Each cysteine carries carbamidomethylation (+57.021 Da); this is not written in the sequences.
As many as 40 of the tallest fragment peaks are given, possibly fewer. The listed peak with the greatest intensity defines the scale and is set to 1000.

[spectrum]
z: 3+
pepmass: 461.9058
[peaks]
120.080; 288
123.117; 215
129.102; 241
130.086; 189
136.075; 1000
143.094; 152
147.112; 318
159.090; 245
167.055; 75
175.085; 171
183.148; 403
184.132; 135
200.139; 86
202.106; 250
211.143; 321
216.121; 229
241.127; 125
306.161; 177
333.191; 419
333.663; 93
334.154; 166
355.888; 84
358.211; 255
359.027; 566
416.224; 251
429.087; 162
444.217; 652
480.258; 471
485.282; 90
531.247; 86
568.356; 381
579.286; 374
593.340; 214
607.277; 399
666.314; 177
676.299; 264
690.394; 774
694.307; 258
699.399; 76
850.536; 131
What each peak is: 147.112 y1 +K, 333.191 y2 +W, 480.258 y3 +F, 593.340 y4 +I, 690.394 y5 +P, 444.217 b4, 607.277 b5 +Y, 694.307 b6 +S, 129.102 y1-H2O, 130.086 y1-NH3, 241.127 b2-NH3, 676.299 b6-H2O, 416.224 a4, 579.286 a5, 666.314 a6, 183.148 internal PI-CO, 211.143 internal PI, 306.161 internal FW-CO, 334.154 internal FW, 358.211 internal PIF, 120.080 Imm-F, 136.075 Imm-Y, 159.090 Imm-W
Top candidate: TRGEYSPIFWK (near certain, 99%)
Modified residues: none
Theoretical neutral mass: 1382.6983 Da
Precursor mass error: -2.0 ppm
Share of listed intensity explained: 73%
Cleavages seen: 7 of 10
Protein match: Endonuclease/exonuclease/phosphatase domain-containing protein (DASC09_039180, A0AAV5QP68)
Protein positions: 129-139
Stretches of unproven order: T1-E4

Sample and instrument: The sample originates from Saccharomycopsis capsularis. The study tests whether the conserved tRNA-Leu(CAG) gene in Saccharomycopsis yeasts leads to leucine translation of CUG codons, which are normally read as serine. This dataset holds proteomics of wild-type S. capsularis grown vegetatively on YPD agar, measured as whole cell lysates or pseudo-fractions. Recorded for this sample: strain: NRRL Y-17639; genotype: wild type; material: cells; medium: YPD agar; time: vegetative growth, 3 days. Digestion enzyme: trypsin. The instrument used was Q Exactive. Fragment peaks have been charge-reduced to 1+ wherever their charge could be determined.